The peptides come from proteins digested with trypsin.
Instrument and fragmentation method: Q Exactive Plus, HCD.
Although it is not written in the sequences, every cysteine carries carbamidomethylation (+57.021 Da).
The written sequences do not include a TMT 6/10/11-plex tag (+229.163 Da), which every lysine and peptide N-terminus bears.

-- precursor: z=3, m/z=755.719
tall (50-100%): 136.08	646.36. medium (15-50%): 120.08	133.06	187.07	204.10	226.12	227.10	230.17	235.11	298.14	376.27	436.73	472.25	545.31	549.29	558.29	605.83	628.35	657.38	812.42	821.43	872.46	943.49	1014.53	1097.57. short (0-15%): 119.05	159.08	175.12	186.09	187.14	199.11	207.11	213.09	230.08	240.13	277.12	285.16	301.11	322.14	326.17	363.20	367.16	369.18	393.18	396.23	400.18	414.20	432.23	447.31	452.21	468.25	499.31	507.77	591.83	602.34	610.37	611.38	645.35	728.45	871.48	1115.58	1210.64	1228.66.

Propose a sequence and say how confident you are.
SDITPEAATILDNAVSAYAN
Reliability: confident, 99%

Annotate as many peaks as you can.
133.06 y1 | 136.08 imm. Y | 159.08 int. SA | 186.09 y2-18 | 187.07 y2-17 | 199.11 int. TP | 204.10 y2 | 207.11 int. AY-28 | 227.10 int. PE | 230.08 int. DN | 230.17 intact tag | 235.11 int. AY | 285.16 int. NAV | 298.14 int. PEA | 301.11 int. DNA | 322.14 int. SAY | 367.16 y3 | 369.18 int. PEAA | 393.18 int. SAYA | 400.18 int. DNAV | 414.20 int. LDNA | 432.23 b2 | 545.31 b3 | 628.35 b4-18 | 646.36 b4 | 872.46 b6 | 943.49 b7 | 1014.53 b8 | 1097.57 b9-18 | 1115.58 b9 | 1210.64 b10-18 | 1228.66 b10

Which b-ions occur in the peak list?
b2, b3, b4, b6, b7, b8, b9 and b10.